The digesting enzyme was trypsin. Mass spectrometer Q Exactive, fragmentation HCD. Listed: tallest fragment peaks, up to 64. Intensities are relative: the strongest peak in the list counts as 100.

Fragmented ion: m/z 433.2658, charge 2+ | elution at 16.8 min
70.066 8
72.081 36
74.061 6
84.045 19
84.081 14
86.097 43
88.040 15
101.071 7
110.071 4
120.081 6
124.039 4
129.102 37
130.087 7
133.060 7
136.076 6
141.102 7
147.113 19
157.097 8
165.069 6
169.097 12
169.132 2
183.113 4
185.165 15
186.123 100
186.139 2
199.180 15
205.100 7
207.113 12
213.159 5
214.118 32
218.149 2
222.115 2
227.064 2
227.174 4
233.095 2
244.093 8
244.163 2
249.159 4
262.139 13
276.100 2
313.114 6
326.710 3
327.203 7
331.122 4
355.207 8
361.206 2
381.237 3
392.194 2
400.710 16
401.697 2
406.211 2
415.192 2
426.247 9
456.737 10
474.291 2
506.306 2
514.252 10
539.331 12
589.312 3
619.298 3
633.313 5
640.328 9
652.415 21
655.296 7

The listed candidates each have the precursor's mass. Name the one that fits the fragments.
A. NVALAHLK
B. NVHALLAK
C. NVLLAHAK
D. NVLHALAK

C
For the b and y ions, the match counts are 4 for A, 5 for B, 9 for C and 7 for D.

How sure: very high
Annotated peaks: [(147.11, "y1+"), (218.15, "y2+"), (355.21, "y3+"), (426.25, "y4+"), (539.33, "y5+"), (652.42, "y6+"), (326.71, "y6++"), (214.12, "b2+"), (327.20, "b3+"), (129.10, "y1-H2O+"), (130.09, "y1-NH3+"), (186.12, "a2+"), (185.17, "internal VL-CO"), (199.18, "internal LL-CO"), (213.16, "internal VL"), (227.17, "internal LL"), (72.08, "imm(V)"), (84.08, "imm(K-NH3)"), (86.10, "imm(L/I)"), (110.07, "imm(H)")]